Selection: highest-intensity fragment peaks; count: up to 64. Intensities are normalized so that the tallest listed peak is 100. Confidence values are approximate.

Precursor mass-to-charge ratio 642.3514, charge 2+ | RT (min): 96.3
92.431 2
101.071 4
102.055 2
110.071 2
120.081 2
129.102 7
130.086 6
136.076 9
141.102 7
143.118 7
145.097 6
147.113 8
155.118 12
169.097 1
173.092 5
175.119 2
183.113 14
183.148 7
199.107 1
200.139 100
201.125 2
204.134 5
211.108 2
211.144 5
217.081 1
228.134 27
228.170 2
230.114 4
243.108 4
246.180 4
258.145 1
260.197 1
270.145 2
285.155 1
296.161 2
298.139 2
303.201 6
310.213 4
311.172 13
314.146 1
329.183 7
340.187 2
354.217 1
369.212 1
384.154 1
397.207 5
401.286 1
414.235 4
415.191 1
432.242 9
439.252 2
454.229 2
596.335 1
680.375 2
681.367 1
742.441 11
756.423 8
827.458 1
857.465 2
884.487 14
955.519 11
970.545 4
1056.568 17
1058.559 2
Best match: NITAGANPIE(+57.02)VK
Confidence in the match: likely
Precursor neutral mass: 1282.688 Da
Assigned peaks:
92.431 2 ?
101.071 4 ?
102.055 2 ?
110.071 2 ?
120.081 2 ?
129.102 7 y1-H2O
130.086 6 y1-NH3
136.076 9 ?
141.102 7 ?
143.118 7 ?
145.097 6 int TA-CO
147.113 8 y1
155.118 12 ?
169.097 1 ?
173.092 5 int TA
175.119 2 ?
183.113 14 ?
183.148 7 int PI-CO
199.107 1 ?
200.139 100 a2
201.125 2 ?
204.134 5 ?
211.108 2 b2-NH3
211.144 5 int PI
217.081 1 ?
228.134 27 b2
228.170 2 y2-H2O
230.114 4 int TAG
243.108 4 int GAN
246.180 4 y2
258.145 1 ?
260.197 1 ?
270.145 2 ?
285.155 1 ?
296.161 2 ?
298.139 2 ?
303.201 6 ?
310.213 4 ?
311.172 13 b3-H2O
314.146 1 int AGAN
329.183 7 b3
340.187 2 ?
354.217 1 ?
369.212 1 ?
384.154 1 ?
397.207 5 int PIE(+57.02)
401.286 1 ?
414.235 4 y7++
415.191 1 ?
432.242 9 y3
439.252 2 ?
454.229 2 ?
596.335 1 ?
680.375 2 ?
681.367 1 ?
742.441 11 ?
756.423 8 y6
827.458 1 y7
857.465 2 ?
884.487 14 y8
955.519 11 y9
970.545 4 ?
1056.568 17 y10
1058.559 2 ?

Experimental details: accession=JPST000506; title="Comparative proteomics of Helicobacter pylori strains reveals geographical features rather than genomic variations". Sample conditions: organism: Helicobacter pylori. Digestion was done with trypsin.